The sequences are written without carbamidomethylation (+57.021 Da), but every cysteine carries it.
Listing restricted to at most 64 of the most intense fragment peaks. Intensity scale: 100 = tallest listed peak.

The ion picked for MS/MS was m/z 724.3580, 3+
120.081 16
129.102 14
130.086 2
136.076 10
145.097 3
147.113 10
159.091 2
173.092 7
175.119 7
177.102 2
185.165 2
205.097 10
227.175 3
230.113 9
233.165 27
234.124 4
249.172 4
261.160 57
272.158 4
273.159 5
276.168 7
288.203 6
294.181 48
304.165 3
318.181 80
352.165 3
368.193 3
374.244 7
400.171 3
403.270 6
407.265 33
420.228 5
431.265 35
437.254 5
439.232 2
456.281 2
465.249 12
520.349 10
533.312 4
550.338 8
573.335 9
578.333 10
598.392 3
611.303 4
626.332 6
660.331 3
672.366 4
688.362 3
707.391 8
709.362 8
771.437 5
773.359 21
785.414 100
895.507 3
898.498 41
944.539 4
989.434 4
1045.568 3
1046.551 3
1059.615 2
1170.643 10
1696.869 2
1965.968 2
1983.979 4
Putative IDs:
1. TAVLALGFVM[Oxidation]YSEPEQM[Oxidation]PR	90%
Mods: oxidation on M10 and oxidation on M17; Elemental formula: C96H151N23O30S2; Precursor mass error: +3.8 ppm; Explained intensity: 11%; Bonds covered: 6 of 18; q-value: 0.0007; Measured neutral mass: 2170.052 Da
Peak labels:
y1	175.119
y6	773.359
y8	989.434
b2	173.092
b3	272.158
b5	456.281
y6-CH4SO	709.362
a2	145.097
Imm-F	120.081
Imm-Y	136.076

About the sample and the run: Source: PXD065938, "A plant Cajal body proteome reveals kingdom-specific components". The sample was taken from Nicotiana benthamiana. Experimental condition: material: leaf nuclear fractions and isolated Cajal bodies; extract: fluorescence-activated sorted nuclei and particles, crosslink reversed; method: label-free, Orbitrap Exploris 480, top20 HCD; pooled peak list. The proteins underwent trypsin digestion. Where isotope peaks gave a fragment's charge, it was converted to its singly charged m/z.